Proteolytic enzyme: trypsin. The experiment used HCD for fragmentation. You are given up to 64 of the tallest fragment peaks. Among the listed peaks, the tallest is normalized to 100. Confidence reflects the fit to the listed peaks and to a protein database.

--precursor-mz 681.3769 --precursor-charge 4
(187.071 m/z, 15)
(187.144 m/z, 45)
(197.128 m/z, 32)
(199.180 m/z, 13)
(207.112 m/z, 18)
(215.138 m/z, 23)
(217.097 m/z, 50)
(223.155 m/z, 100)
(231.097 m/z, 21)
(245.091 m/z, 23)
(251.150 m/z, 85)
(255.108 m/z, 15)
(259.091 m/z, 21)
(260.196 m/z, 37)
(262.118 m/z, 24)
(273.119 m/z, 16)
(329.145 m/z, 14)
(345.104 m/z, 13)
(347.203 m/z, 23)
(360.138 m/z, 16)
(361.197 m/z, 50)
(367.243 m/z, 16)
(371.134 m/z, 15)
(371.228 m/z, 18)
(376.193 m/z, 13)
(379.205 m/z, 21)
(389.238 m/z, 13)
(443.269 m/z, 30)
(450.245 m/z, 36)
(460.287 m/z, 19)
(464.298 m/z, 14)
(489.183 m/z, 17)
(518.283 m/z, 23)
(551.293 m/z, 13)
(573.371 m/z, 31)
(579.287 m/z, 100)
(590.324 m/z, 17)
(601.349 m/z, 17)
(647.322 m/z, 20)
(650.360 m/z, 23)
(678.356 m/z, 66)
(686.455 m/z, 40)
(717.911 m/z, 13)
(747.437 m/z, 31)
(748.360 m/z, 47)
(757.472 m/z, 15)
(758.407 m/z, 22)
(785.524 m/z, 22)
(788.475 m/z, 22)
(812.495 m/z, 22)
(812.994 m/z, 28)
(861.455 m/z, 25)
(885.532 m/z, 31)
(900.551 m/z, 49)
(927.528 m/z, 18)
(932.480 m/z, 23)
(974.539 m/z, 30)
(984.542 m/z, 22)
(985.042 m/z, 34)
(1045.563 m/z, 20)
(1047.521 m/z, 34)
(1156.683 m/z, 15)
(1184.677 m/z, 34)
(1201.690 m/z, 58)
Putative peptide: HIQAEVPPLRPPVQLGEITEEELK - very high
Modifications: none; Formula: C122H200N32O38; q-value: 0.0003; Measured neutral mass: 2721.478 Da
Fragment matches:
187.071	internal GE
187.144	internal IT-28
197.128	internal VP
215.138	internal IT
223.155	a2
231.097	internal TE
251.150	b2
259.091	internal EE
260.196	y2
329.145	internal QAE
360.138	internal TEE
361.197	b3-18
367.243	internal PLR
371.228	y3-18
379.205	b3
389.238	y3
450.245	b4
464.298	internal PPLR
489.183	internal TEEE
518.283	y4
551.293	a5
579.287	b5
647.322	y5
650.360	a6
678.356	b6
717.911	b13^2+
861.455	y7
974.539	y17^2+
1047.521	y9